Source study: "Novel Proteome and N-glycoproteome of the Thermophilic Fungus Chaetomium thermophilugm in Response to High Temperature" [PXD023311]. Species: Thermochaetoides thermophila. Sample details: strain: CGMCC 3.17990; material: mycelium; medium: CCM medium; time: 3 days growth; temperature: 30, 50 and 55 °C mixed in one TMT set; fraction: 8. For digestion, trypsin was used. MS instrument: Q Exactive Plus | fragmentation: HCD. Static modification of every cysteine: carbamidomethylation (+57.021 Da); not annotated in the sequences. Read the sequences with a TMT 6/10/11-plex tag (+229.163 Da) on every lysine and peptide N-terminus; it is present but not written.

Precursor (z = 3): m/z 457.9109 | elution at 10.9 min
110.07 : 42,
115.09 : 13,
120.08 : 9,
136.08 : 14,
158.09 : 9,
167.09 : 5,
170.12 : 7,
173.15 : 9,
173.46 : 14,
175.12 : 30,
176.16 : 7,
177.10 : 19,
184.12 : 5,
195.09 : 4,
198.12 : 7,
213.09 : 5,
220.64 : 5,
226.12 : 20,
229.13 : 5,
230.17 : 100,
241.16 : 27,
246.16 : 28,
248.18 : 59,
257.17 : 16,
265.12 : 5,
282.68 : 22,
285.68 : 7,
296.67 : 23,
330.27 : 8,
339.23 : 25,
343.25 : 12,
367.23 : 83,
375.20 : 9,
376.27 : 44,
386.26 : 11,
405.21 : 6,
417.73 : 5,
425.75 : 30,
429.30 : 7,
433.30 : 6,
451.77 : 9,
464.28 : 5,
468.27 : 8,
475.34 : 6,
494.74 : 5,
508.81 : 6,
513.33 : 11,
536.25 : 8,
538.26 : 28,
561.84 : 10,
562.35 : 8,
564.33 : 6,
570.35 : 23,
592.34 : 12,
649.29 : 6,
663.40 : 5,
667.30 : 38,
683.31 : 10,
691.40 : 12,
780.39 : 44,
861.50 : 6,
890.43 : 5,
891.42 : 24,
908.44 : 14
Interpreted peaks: [(175.12, "y1 +R"), (246.16, "y2 +A"), (375.20, "y3 +E"), (538.26, "y4 +Y"), (667.30, "y5 +E"), (780.39, "y6 +L"), (908.44, "y7 +Q"), (367.23, "b1 +H"), (184.12, "b1++"), (464.28, "b2 +P"), (592.34, "b3 +Q"), (296.67, "b3++"), (417.73, "b5++ +LE"), (158.09, "y1-NH3"), (229.13, "y2-NH3"), (649.29, "y5-H2O"), (890.43, "y7-H2O"), (891.42, "y7-NH3"), (494.74, "y8-NH3++"), (339.23, "a1"), (198.12, "int. PQ-CO"), (226.12, "int. PQ"), (110.07, "H immonium"), (136.08, "Y immonium"), (230.17, "cleaved tag")]
Likeliest peptide: HPQLEYEAR - high, 99%
Mods: only the fixed ones; Chemical formula: C58[13C]4H95N16[15N]O18; Calculated monoisotopic mass: 1370.7146 Da; Backbone bonds with an ion: 8 of 8; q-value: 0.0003; Taxon: Chaetomium thermophilum; Residues the ladder does not order: none